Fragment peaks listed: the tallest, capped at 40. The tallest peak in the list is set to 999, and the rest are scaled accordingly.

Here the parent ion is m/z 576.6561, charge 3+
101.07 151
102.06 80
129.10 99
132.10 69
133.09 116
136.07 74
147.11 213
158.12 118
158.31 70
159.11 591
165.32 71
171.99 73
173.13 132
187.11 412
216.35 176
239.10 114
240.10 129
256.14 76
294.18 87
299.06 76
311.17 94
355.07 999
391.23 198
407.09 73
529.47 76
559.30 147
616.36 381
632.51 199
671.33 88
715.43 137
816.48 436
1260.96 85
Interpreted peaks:
y1 +K: 147.11
y5: 616.36
y6 +V: 715.43
y7 +T: 816.48
b2 +SV: 187.11
b7: 671.33
y1-H2O: 129.10
a2: 159.11
immonium Q: 101.07
immonium E: 102.06
Assignment: SVIEQGGIQTVDQLIK - 90%
Mods: none; Formula: C75H130N20O26; Theoretical neutral mass: 1726.9465 Da; Error: -0.0 ppm; Share of listed intensity explained: 44%; Bond coverage: 6 of 15; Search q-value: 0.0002; Protein match: Programmed cell death 6-interacting protein (PDCD6IP, Q8WUM4); Precursor neutral mass: 1726.946 Da

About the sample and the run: Sample: Homo sapiens. Sample conditions: strain: HEK293; material: nuclear extract; extract: biotinylated RNA oligonucleotide pull-down. The sample was digested using trypsin. MS/MS acquired on Q Exactive. Charge deconvolution was applied to those fragments whose charge was readable.